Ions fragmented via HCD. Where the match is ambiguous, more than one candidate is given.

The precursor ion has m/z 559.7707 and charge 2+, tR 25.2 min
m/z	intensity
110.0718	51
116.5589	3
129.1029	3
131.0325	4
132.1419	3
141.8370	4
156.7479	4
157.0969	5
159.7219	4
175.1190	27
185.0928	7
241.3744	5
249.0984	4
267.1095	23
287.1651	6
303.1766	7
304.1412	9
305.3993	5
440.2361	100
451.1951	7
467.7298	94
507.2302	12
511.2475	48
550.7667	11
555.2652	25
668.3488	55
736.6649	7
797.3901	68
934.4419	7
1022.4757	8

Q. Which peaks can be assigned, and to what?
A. y(1) +R = 175.1190, y(2) +Q = 303.1766, y(3) +H = 440.2361, y(4) +D = 555.2652, y(5) +L = 668.3488, y(6) +E = 797.3901, y(7) +H = 934.4419, y(7)²⁺ = 467.7298, y(8)²⁺ +S = 511.2475, b(2) +PS = 185.0928, b(4) +HE = 451.1951, b(3)-H2O = 304.1412, a(2) = 157.0969, precursor-H2O²⁺ = 550.7667, internal-HE-H2O = 249.0984, internal-HE = 267.1095, imm. H = 110.0718

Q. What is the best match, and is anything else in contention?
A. PSHELDHQR
ID confidence: confident

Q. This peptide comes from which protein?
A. Rho GTPase-activating protein 8 (ARHGAP8, P85298), residues 45 to 53.

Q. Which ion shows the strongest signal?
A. For m/z 440.2361, the assignment is y(3): the last 3 residues (HQR), charge 1+.

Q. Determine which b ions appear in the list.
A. b2 and b4.